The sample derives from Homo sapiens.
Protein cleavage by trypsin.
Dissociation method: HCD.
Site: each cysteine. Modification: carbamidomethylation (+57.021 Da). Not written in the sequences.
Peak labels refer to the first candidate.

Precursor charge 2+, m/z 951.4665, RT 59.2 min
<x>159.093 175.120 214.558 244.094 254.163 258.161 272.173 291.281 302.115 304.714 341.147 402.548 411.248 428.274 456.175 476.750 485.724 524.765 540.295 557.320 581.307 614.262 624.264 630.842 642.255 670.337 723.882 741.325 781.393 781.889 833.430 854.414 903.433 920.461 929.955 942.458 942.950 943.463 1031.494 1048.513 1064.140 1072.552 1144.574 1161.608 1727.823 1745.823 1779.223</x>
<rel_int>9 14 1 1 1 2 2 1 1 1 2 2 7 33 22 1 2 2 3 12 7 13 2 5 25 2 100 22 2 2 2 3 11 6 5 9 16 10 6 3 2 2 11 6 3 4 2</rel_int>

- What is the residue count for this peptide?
  It contains 15 residues.

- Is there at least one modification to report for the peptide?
  Yes, the following: cyclisation to pyroglutamate on the N-terminus.

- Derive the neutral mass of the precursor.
  1900.918 Da = 2 × (m/z − 1.00728).

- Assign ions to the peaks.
  m/z 175.120: y1 +R
m/z 428.274: y3 +PR
m/z 557.320: y4 +E
m/z 833.430: y6 +FE
m/z 920.461: y7 +S
m/z 1048.513: y8 +Q
m/z 524.765: y8 2+
m/z 1161.608: y9 +L
m/z 581.307: y9 2+
m/z 630.842: y10 2+ +V
m/z 723.882: y11 2+ +W
m/z 781.393: y12 2+ +D
m/z 341.147: b3 +[Gln->pyro-Glu]-QTQ
m/z 456.175: b4 +D
m/z 642.255: b5 +W
m/z 741.325: b6 +V
m/z 854.414: b7 +L
m/z 1727.823: b14
m/z 411.248: y3-NH3
m/z 540.295: y4-NH3
m/z 903.433: y7-NH3
m/z 1031.494: y8-NH3
m/z 1144.574: y9-NH3
m/z 614.262: a5
m/z 942.458: prec-H2O 2+
m/z 942.950: prec-NH3 2+
m/z 244.094: internal QD
m/z 254.163: internal PR
m/z 302.115: internal DW
m/z 159.093: immonium W
m/z 781.889: y12 2+ isotope

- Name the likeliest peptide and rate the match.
  [Gln->pyro-Glu]-QTQDWVLQSFEEPRR (high, 99%)

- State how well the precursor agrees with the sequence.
  Calculated m/z 951.4607 implies an error of +6.1 ppm.